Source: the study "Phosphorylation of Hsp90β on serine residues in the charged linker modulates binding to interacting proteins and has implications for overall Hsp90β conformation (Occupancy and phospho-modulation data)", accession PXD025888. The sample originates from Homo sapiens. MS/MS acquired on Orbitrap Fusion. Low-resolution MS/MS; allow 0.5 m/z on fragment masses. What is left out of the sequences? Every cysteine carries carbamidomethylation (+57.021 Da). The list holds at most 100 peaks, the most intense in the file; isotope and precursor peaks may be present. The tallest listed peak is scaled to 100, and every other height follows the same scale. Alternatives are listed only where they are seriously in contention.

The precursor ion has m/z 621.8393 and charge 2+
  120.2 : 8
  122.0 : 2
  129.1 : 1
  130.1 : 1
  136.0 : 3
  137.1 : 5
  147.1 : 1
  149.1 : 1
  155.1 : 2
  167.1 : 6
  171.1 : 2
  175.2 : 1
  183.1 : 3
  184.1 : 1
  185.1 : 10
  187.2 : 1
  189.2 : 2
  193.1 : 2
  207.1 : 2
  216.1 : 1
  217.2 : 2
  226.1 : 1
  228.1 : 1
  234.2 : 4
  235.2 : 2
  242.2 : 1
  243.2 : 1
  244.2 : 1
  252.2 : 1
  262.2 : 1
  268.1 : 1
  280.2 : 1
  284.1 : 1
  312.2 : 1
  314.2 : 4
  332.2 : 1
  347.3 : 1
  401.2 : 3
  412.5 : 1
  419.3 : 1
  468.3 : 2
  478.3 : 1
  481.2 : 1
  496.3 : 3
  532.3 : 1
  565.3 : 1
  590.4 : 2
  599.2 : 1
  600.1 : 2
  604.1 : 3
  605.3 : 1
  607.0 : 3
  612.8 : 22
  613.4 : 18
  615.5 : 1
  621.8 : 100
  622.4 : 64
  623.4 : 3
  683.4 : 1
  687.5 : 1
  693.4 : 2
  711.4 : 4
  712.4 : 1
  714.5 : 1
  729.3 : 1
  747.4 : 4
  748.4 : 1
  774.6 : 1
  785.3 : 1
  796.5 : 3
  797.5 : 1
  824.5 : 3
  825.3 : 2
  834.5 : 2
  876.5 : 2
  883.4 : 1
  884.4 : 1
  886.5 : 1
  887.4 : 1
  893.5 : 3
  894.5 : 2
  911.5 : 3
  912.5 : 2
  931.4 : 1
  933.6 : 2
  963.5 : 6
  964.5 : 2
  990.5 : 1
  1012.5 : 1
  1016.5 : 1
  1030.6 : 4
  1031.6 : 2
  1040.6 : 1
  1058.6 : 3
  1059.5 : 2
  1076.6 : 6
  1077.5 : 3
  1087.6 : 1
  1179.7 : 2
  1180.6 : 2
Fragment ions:
| m/z | ion |
|---|---|
| 185.1 | y1 +R[Label:13C(6)15N(4)] |
| 332.2 | y2 +F |
| 419.3 | y3 +S |
| 532.3 | y4 +L |
| 747.4 | y6 +SQ |
| 876.5 | y7 +E |
| 963.5 | y8 +S |
| 1076.6 | y9 +L |
| 280.2 | b2 +R[Label:13C(6)15N(4)]L |
| 496.3 | b4 +SE |
| 711.4 | b6 +SQ |
| 824.5 | b7 +L |
| 911.5 | b8 +S |
| 1058.6 | b9 +F |
| 167.1 | y1-H2O |
| 314.2 | y2-H2O |
| 401.2 | y3-H2O |
| 729.3 | y6-H2O |
| 262.2 | b2-H2O |
| 478.3 | b4-H2O |
| 565.3 | b5-H2O |
| 693.4 | b6-H2O |
| 893.5 | b8-H2O |
| 1040.6 | b9-H2O |
| 252.2 | a2 |
| 468.3 | a4 |
| 683.4 | a6 |
| 796.5 | a7 |
| 1030.6 | a9 |
| 612.8 | prec-H2O^2 |
| 120.2 | imm F |
| 712.4 | b6 13C |
| 748.4 | y6 13C |
| 825.3 | b7 13C |
| 912.5 | b8 13C |
| 964.5 | y8 13C |
| 1077.5 | y9 13C |
Rank 1: R[Label:13C(6)15N(4)]LSESQLSFR[Label:13C(6)15N(4)] (0.99)
Mods: a heavy SILAC label on R1 and a heavy SILAC label on R10 | Formula: C40[13C]12H87N9[15N]8O17 | Monoisotopic mass: 1241.6631 Da | Precursor error: +0.7 ppm | Bonds covered: 8 of 9 | Species: Homo sapiens | Order not shown by the fragments: S5-Q6